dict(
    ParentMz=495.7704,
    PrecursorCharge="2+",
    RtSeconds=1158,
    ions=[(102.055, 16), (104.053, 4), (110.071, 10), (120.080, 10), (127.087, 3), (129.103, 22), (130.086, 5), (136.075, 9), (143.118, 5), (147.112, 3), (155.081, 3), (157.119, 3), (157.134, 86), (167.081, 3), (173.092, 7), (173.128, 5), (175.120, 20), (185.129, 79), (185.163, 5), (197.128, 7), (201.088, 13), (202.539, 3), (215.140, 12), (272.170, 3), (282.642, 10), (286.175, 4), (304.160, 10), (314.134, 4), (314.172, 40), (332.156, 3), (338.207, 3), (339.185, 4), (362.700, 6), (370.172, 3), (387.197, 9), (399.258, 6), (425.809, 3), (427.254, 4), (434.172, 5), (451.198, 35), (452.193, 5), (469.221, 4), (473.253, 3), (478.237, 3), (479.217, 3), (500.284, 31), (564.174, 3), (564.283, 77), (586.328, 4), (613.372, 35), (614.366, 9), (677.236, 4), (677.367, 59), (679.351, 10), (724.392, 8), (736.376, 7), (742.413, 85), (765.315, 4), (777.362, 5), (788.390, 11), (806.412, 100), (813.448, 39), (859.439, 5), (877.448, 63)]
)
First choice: LAEIIM[+15.9949]ER (99%)
Modifications: oxidation on M6 | Theoretical neutral mass: 989.5216 Da | Error: +4.7 ppm | Share of listed intensity explained: 79% | Bond coverage: 7 of 7 | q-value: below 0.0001 | From protein: CbiX protein (SAMN02745219_00948, A0A1M6DKB4) | Location: 109-116 | Order not shown by the fragments: none
Assigned peaks:
- 102.055: immonium E
- 104.053: immonium M
- 157.134: a2
- 173.092: AE-CO internal
- 175.120: y1
- 185.129: b2
- 201.088: AE internal
- 282.642: y4^2
- 286.175: a3
- 304.160: y2
- 314.172: b3
- 339.185: y5^2
- 387.197: y3-CH4SO
- 427.254: b4
- 434.172: y3-NH3
- 451.198: y3
- 500.284: y4-CH4SO
- 564.283: y4
- 613.372: y5-CH4SO
- 677.367: y5
- 742.413: y6-CH4SO
- 806.412: y6
- 813.448: y7-CH4SO
- 859.439: y7-H2O
- 877.448: y7

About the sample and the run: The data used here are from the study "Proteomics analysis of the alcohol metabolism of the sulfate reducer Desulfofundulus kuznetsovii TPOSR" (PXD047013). Source species: Desulfofundulus sp. TPOSR. The study asks which enzymes a newly isolated thermophilic sulfate reducer uses to oxidise methanol, since its methyl transferase operon is incomplete. Cells were grown with sulfate and methanol, ethanol or lactate as electron donor, in medium with or without cobalt and vitamin B12, and whole-cell proteomes were compared by label-free quantification. Sample details: strain: TPOSR (DSM 110707); genome: GCF_011393055.1; material: cells; treatment: lactate (20 mM) as electron donor; time: mid-exponential phase. Proteins were proteolysed with trypsin. Run on Orbitrap Exploris 480, fragmented with HCD.